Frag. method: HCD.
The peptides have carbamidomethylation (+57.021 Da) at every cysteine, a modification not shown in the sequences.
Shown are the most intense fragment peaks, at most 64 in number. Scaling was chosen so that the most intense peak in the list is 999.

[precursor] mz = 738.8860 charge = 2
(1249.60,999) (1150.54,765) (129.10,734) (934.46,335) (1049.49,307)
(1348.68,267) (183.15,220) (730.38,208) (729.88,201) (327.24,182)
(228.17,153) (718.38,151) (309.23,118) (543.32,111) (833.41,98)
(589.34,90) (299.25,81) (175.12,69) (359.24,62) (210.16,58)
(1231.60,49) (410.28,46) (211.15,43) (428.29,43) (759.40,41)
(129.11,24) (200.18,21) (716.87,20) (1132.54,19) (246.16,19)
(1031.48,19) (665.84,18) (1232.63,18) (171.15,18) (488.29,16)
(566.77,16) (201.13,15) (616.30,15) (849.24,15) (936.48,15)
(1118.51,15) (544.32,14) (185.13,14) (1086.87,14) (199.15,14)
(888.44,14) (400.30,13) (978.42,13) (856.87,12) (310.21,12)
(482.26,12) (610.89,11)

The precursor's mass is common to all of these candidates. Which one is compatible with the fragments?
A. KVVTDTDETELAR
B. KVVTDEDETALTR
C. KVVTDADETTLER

KVVTDTDETELAR (A). Tally of matched b and y ions: 18 for A, 10 for B and 10 for C.

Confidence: 0.99
Fragment ions: 129.11 imm. R, 171.15 int VV-CO, 175.12 y1, 185.13 int LA, 199.15 int VV, 200.18 a2, 201.13 int VT, 210.16 b2-H2O, 211.15 b2-NH3, 228.17 b2, 246.16 y2, 299.25 a3, 309.23 b3-H2O, 310.21 b3-NH3, 327.24 b3, 359.24 y3, 400.30 a4, 410.28 b4-H2O, 428.29 b4, 488.29 y4, 543.32 b5, 566.77 y10-H2O++, 589.34 y5, 616.30 y11-H2O++, 665.84 y12-H2O++, 718.38 y6, 729.88 parent-H2O++, 730.38 parent-NH3++, 759.40 b7, 833.41 y7, 888.44 b8, 934.46 y8, 1031.48 y9-H2O, 1049.49 y9, 1150.54 y10, 1249.60 y11, 1348.68 y12